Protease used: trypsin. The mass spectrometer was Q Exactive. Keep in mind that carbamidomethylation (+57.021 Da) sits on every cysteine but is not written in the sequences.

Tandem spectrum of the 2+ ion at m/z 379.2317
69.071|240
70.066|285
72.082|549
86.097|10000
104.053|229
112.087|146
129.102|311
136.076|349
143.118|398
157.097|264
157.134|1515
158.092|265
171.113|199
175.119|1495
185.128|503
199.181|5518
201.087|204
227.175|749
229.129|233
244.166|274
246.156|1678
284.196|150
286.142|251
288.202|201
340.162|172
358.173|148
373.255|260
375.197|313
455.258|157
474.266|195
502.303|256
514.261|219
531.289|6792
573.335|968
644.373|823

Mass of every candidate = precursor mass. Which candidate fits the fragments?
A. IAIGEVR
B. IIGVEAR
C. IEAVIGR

IIGVEAR, candidate B. The counts of b and y ions that match are 4 for A, 8 for B and 2 for C.

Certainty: firm
Annotated peaks: 175.119 is y1; 246.156 is y2; 375.197 is y3; 474.266 is y4; 531.289 is y5; 644.373 is y6; 227.175 is b2; 284.196 is b3; 158.092 is y1-NH3; 229.129 is y2-NH3; 358.173 is y3-NH3; 514.261 is y5-NH3; 199.181 is a2; 129.102 is internal-GV-CO; 143.118 is internal-IG-CO; 157.097 is internal-GV; 171.113 is internal-IG; 201.087 is internal-EA; 286.142 is internal-GVE; 72.082 is imm(V); 86.097 is imm(L/I); 112.087 is imm(R-NH3)